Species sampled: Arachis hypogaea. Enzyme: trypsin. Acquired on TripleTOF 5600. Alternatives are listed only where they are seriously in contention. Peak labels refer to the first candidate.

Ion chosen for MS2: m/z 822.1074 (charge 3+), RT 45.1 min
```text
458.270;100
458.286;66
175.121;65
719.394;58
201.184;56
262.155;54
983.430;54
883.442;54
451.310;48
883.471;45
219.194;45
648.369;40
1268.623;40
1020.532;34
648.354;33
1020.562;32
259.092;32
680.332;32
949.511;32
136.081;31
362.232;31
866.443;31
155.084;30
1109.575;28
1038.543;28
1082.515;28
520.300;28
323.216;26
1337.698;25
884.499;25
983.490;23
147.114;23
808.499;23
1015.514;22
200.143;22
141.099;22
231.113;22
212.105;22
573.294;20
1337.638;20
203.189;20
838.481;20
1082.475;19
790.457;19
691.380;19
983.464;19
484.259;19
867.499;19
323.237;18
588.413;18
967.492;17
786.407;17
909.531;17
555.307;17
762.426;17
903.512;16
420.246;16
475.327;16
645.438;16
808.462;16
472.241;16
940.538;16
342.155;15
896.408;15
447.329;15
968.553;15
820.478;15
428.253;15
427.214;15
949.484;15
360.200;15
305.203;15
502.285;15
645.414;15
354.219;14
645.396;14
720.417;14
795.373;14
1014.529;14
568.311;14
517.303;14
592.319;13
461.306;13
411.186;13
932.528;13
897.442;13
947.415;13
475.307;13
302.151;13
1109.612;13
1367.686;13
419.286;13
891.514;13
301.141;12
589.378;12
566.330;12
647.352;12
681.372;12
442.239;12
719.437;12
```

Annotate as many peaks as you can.
- y1 +R, 175.121
- y4 +SPV, 458.270
- y5 +N[Deamidated], 573.294
- y8 +GGV, 786.407
- y9 +P, 883.471
- y9(2+), 442.239
- b2 +[iTRAQ8plex]-SQ, 520.300
- b3 +Q, 648.369
- b4 +A, 719.394
- b7 +FTA, 1038.543
- b8 +A, 1109.575
- b10 +LD, 1337.698
- y3-NH3, 354.219
- y9-NH3, 866.443
- b2-H2O, 502.285
- b6-H2O, 949.511
- b7-H2O, 1020.532

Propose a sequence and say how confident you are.
[iTRAQ8plex]-SQQAFTAALDLMPGGVN[Deamidated]SPVR
Estimated confidence: secure

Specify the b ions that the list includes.
b2, b3, b4, b7, b8 and b10.

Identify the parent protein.
glutamate-1-semialdehyde 2,1-aminomutase (Ahy_A06g026186, A0A445CJQ6), residues 53 to 73 (not unique: other genes encoding it, 1).

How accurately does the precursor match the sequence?
The calculated m/z is 822.0984, so the error is +10.9 ppm.

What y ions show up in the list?
y1, y4, y5, y8 and y9.